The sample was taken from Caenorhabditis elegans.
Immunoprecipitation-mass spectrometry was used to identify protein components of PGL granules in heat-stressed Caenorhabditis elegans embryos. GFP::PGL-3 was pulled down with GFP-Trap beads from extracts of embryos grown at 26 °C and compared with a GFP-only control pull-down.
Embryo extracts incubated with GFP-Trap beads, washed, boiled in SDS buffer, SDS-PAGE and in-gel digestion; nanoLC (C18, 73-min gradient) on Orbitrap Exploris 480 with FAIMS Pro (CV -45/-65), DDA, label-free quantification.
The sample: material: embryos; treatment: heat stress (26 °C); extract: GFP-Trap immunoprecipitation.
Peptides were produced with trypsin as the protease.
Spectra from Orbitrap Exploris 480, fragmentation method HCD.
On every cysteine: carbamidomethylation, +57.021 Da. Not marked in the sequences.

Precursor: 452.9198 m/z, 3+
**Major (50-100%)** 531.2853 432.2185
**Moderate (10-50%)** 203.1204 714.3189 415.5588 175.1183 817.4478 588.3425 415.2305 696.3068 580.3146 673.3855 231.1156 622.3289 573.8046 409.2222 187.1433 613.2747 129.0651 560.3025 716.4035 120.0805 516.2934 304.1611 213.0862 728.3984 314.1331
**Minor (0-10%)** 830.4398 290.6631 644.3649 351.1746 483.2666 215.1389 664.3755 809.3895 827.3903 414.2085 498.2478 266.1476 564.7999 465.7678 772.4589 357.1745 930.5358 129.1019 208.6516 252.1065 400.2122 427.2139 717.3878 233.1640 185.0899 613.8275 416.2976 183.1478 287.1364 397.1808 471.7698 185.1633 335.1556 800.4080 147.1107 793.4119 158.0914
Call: LPDTITQGDLKR
Reliability: 0.99
Mods: none
Chemical formula: C58H101N17O20
Calculated monoisotopic mass: 1355.7409 Da
Error: -2.4 ppm
Explained intensity: 26%
Bond coverage: 9 of 11
Protein: C-1-tetrahydrofolate synthase, cytoplasmic (dao-3, Q21285)
Taxon: Caenorhabditis elegans
Observed mass: 1355.738 Da
Residues the ladder does not order: G8-D9, L10-K11
Fragment assignments:
y1-NH3 158.0914
y1 175.1183
a2 183.1478
y3 2+ 208.6516
internal PDT 314.1331
y7 2+ 409.2222
y3 416.2976
b4 427.2139
y8 2+ 465.7678
y9 2+ 516.2934
y10-H2O 2+ 564.7999
y10 2+ 573.8046
y5 588.3425
y11-NH3 2+ 613.8275
y11 2+ 622.3289
y6 716.4035
y7-NH3 800.4080
b8-NH3 809.3895
y7 817.4478
y8 930.5358